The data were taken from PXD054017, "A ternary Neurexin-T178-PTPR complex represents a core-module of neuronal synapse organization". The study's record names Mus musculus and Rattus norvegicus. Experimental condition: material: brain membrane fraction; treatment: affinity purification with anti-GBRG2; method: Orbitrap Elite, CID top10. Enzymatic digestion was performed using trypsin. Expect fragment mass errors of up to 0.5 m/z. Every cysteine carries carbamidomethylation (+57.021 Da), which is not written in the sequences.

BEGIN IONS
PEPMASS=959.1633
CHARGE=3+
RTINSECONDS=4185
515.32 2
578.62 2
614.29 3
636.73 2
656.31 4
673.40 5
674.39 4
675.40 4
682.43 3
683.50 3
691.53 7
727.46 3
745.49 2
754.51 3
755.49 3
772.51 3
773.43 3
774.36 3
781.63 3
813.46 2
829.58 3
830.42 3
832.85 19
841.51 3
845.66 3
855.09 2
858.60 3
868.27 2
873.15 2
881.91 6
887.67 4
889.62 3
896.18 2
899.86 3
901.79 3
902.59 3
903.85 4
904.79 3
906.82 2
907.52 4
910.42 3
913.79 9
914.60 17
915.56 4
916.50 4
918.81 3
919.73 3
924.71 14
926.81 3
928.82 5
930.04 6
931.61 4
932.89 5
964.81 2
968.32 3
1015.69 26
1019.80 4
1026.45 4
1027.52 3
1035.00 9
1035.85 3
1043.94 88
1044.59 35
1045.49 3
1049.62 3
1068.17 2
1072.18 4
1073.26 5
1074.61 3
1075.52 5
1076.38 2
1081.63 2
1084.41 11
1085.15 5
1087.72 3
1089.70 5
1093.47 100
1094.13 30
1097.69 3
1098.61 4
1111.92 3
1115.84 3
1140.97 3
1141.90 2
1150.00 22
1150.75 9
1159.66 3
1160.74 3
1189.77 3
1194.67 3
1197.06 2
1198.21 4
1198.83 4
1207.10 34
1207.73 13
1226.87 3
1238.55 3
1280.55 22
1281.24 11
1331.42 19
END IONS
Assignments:
ion	m/z
y20^2	1093.47
y19^2	1043.94
y22^2	1207.10
y21^2	1150.00
y23^2	1280.55
y15^2	832.85
b17^2	924.71
y20-18^2 or y20-17^2	1084.41
y19-17^2 or y19-18^2	1035.00
y16^2	913.79
b10	1049.62
y6	682.43
Sequence: NTTFNIVGTTYPINLAKDTEFSTISK
Posterior probability: 90%
Monoisotopic mass: 2874.4651 Da
Error: +1.0 ppm
Share of listed intensity explained: 44%
Backbone bonds with an ion: 9 of 25
Protein: Gamma-aminobutyric acid receptor subunit alpha-3 (Gabra3, P26049)
Organism: Mus musculus